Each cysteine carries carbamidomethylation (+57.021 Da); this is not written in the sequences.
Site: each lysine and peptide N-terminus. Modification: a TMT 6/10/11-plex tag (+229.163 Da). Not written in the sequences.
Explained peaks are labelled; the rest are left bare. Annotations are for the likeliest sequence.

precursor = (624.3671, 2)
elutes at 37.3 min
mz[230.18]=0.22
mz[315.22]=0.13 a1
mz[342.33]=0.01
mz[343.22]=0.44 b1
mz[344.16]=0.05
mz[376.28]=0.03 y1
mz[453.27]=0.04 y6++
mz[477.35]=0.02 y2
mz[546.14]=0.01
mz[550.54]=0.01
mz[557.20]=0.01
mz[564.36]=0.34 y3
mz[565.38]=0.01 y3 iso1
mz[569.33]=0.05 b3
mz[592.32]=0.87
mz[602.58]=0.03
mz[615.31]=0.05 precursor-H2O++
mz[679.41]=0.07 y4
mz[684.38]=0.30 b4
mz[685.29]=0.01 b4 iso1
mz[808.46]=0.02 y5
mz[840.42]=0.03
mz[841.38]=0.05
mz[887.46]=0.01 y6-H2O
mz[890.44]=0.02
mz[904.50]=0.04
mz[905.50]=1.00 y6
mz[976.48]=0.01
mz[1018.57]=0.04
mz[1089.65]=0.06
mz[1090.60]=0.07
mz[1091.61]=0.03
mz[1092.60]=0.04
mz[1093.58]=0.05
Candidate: LPEDSTK [firm, 99%]
PTMs: only the fixed ones | Chemical formula: C49[13C]8H96N10[15N]2O18 | Monoisotopic mass: 1246.7175 Da | Share of listed intensity explained: 60% | Bond coverage: 6 of 6 | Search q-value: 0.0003 | From protein: NudC domain-containing protein 1 (NUDCD1, Q96RS6) | Taxon: Homo sapiens | Precursor neutral mass: 1246.720 Da | Order taken from the database: none

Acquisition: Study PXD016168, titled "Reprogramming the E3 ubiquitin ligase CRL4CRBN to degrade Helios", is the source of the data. The sample was prepared from Homo sapiens. Urea lysis, reduction/alkylation, methanol/chloroform precipitation, LysC/trypsin digestion, TMT 11-plex labelling, high-pH reversed-phase fractionation into 24 pooled fractions; nanoLC 190 min gradient on Orbitrap Fusion Lumos. The sample: run type: fraction series; strain: Jurkat; material: cells; health: T-cell acute lymphoblastic leukemia cell line; time: 4 hours; tmt channels: vehicle (DMSO) x3, ALV1 1 µM, ALV2 1 µM; fraction: 7. Proteolytic enzyme: trypsin. Data were collected with CID fragmentation on Orbitrap Fusion Lumos. Fragment masses are of low resolution, good to about 0.5 m/z.